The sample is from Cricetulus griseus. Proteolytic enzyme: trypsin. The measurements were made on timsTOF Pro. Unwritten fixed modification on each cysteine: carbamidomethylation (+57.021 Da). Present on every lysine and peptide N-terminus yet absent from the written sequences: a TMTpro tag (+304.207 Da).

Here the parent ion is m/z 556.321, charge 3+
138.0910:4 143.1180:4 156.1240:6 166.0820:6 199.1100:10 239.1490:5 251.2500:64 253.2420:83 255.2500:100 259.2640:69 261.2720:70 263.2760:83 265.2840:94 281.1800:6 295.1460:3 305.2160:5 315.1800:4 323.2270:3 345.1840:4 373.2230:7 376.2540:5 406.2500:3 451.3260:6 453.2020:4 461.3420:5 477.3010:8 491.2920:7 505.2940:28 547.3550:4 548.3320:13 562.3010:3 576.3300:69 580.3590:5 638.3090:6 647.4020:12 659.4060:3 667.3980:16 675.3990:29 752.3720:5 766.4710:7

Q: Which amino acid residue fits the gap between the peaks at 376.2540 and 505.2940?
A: The distance between the peaks is 129.0400, which fits the residue mass of glutamate (E), 129.0426.

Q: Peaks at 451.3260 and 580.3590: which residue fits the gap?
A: gap=129.0330; residue=glutamate (E); residue mass=129.0426

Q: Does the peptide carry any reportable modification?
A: None to report.

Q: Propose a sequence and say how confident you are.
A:
1) AEAVPEVSEK	0.99

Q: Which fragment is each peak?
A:
m/z 305.22: whole tag
m/z 376.25: b1
m/z 451.33: y1
m/z 477.30: a2
m/z 505.29: b2
m/z 548.33: a3
m/z 576.33: b3
m/z 580.36: y2
m/z 647.40: a4
m/z 667.40: y3
m/z 675.40: b4
m/z 766.47: y4

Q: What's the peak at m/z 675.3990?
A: That peak, m/z 675.3990, is b4: the first 4 residues (AEAV), charge 1+.

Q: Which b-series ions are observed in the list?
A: b1, b2, b3 and b4.

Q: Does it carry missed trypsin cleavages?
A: No, none.